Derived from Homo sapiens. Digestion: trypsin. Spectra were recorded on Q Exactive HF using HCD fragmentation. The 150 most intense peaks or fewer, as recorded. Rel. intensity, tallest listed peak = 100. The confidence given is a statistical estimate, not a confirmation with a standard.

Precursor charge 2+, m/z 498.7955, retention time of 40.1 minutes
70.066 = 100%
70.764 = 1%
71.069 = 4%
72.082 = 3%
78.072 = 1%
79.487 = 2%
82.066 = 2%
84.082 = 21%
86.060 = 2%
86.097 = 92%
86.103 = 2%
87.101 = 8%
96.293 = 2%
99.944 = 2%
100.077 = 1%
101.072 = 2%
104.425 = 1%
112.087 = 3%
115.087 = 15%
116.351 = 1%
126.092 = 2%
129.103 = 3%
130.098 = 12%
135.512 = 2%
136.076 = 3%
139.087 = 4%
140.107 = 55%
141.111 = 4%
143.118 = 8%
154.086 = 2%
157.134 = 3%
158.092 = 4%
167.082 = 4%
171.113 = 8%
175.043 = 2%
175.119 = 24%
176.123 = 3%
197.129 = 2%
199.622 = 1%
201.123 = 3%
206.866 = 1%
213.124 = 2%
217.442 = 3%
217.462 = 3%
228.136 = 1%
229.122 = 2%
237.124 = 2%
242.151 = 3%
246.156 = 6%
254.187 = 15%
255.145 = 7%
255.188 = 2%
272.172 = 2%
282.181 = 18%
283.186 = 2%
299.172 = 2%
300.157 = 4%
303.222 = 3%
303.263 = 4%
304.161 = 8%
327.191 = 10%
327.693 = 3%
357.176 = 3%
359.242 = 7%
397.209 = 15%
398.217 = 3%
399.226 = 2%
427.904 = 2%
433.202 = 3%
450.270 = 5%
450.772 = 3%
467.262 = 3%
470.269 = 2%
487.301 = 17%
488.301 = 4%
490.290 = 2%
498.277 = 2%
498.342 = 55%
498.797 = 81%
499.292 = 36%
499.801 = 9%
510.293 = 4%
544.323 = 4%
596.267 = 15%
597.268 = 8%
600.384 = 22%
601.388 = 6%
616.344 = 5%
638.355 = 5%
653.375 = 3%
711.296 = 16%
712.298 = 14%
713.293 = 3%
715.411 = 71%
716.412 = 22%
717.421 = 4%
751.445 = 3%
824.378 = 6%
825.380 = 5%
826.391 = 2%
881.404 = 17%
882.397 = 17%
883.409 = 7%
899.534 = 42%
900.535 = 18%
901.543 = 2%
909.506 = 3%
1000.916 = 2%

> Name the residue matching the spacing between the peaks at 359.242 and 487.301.
Observed difference: 128.059. Matching residue: glutamine (Q). Residue mass: 128.059.

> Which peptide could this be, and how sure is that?
* PK(+56.03)DIQLAR (0.90)

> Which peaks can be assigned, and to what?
[(70.066, "immonium P"), (71.069, "immonium P iso1"), (86.097, "immonium L/I"), (87.101, "immonium L/I iso1"), (101.072, "immonium Q"), (112.087, "immonium R-NH3"), (158.092, "y1-NH3"), (175.119, "y1"), (176.123, "y1 iso1"), (242.151, "int(IQ)"), (246.156, "y2"), (254.187, "a2"), (255.188, "a2 iso1"), (282.181, "b2"), (283.186, "b2 iso1"), (300.157, "int(K(+56.03)D)"), (357.176, "int(DIQ)"), (359.242, "y3"), (397.209, "b3"), (450.270, "y7^2+"), (450.772, "y7^2+ iso1"), (470.269, "y4-NH3"), (487.301, "y4"), (488.301, "y4 iso1"), (498.797, "prec^2+"), (510.293, "b4"), (600.384, "y5"), (601.388, "y5 iso1"), (638.355, "b5"), (715.411, "y6"), (716.412, "y6 iso1"), (717.421, "y6 iso2"), (751.445, "b6"), (899.534, "y7"), (900.535, "y7 iso1"), (901.543, "y7 iso2")]

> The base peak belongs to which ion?
The ion at m/z 70.066 is immonium P, corresponding to the immonium ion of proline.